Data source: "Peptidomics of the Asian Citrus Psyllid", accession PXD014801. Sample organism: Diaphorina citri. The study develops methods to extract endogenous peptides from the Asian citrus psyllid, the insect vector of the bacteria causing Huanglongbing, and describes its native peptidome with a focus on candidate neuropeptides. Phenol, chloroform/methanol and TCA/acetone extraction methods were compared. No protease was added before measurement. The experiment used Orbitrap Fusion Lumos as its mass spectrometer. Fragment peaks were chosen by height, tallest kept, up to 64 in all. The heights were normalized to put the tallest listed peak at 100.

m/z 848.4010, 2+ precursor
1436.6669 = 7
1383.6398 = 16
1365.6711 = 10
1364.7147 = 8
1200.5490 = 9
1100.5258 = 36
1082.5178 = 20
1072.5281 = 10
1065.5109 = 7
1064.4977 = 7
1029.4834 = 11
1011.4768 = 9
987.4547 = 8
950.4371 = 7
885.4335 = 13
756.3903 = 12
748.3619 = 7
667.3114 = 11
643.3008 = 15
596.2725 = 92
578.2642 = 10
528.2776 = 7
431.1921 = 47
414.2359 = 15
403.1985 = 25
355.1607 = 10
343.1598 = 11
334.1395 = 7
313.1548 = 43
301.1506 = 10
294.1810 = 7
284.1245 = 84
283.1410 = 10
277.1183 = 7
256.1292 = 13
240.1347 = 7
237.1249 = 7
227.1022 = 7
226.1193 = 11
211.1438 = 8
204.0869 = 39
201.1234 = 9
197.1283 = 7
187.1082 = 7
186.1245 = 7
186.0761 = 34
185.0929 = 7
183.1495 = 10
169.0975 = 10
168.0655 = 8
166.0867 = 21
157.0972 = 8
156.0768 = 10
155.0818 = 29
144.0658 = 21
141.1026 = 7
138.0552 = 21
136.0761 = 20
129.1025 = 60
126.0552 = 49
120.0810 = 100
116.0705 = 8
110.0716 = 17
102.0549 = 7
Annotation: imm(F) 120.0810, y5 596.2725, b3-NH3 284.1245, internal PGEF 431.1921, y2 313.1548, b11 1100.5258, internal PG 155.0818, y1 166.0867, b11-H2O 1082.5178, b14 1383.6398, b4 414.2359, b6 643.3008, b8 885.4335, internal SAP 256.1292, b7 756.3903, y6 667.3114, internal IND 343.1598, internal APG 226.1193, b10 1029.4834, y5-H2O 578.2642, b3-H2O 283.1410, internal AP 169.0975, internal APGE 355.1607, b3 301.1506, a11 1072.5281, b10-H2O 1011.4768, b5 528.2776, internal AP-CO 141.1026, internal EF 277.1183, internal GEF 334.1395, imm(E) 102.0549, internal GK 186.1245
Peptide: DGKINDLEGSAPGEFF (confidence 99%)
Modified residues: none
Molecular formula: C75H110N18O27
Theoretical neutral mass: 1694.7788 Da
Explained intensity: 60%
Cleavages seen: 10 of 15
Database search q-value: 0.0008
Source protein: Uncharacterized protein LOC103512217 (LOC103512217, A0A1S3D626)
Species: Diaphorina citri
Stretches of unproven order: D1-K3, G9-S10, P12-E14